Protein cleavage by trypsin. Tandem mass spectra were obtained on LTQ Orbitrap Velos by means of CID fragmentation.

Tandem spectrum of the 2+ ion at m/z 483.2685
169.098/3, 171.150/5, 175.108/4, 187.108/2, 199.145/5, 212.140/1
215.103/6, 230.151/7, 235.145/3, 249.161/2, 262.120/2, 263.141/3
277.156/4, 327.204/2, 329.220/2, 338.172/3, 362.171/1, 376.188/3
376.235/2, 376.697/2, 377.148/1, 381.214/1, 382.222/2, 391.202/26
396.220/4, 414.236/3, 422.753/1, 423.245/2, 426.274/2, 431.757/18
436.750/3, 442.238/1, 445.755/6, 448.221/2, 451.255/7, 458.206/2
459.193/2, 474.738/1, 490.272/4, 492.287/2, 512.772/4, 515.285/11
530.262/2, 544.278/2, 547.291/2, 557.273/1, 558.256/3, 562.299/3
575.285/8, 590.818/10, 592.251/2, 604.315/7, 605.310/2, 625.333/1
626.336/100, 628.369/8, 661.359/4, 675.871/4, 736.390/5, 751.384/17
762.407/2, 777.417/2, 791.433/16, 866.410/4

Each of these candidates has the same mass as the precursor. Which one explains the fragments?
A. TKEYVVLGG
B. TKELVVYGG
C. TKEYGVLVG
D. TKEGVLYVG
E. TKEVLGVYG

D

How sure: firm
Labelled peaks:
  791.433 b7
  515.285 b5
  628.369 b6
  451.255 y4
  230.151 b2
  445.755 b8²⁺
  736.390 y7
  175.108 y2
  396.220 b7²⁺
  436.750 b8-H2O²⁺
  414.236 int KEGV
  338.172 y3
  212.140 b2-H2O